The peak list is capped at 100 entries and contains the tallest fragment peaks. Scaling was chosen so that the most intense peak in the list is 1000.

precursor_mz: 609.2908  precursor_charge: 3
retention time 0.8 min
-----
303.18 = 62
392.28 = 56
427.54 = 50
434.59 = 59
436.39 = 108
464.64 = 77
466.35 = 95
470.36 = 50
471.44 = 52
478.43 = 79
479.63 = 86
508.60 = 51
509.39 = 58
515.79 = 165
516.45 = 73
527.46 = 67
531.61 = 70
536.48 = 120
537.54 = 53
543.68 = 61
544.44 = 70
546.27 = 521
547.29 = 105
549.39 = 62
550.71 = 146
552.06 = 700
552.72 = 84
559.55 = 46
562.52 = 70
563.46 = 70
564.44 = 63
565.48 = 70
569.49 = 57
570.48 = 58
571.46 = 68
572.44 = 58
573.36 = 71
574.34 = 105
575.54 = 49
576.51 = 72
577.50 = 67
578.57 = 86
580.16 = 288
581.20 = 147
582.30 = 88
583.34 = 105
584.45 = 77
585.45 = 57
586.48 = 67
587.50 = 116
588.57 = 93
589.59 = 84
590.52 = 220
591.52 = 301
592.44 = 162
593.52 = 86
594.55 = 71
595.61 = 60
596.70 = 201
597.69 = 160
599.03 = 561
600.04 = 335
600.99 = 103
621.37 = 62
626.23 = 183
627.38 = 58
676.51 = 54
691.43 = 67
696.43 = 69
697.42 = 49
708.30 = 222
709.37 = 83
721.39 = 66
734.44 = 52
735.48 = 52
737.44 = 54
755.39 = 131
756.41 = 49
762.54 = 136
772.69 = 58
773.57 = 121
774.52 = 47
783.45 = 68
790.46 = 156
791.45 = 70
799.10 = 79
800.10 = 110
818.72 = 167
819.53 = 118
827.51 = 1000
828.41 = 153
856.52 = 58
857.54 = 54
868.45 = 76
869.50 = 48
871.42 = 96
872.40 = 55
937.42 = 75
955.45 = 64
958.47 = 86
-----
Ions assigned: y2 303.18, y3 466.35, y4 580.16, y5 708.30, y6 871.42, y6^2 436.39, y7 958.47, y7^2 479.63, y8^2 536.48, y14^2 827.51, b7 626.23, b8 755.39, b9 868.45, b10 955.45, b14^2 762.54, y4+i 581.20, b7+i 627.38, y5+i 709.37, b8+i 756.41, b9+i 869.50, y6+i 872.40
Candidates:
  TAPEAGVELSYQNYQR (0.99)
Modifications: none
Calculated mass: 1824.8642 Da
Error: -7.5 ppm
Share of listed intensity explained: 27%
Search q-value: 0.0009

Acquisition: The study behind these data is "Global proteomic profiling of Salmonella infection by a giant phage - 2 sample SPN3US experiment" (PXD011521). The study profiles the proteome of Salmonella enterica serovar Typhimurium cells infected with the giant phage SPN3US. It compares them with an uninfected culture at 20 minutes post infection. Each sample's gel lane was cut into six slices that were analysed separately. The peptides come from proteins digested with trypsin. What were the spectra measured on? LTQ Orbitrap Velos. Expect fragment mass errors of up to 0.5 m/z.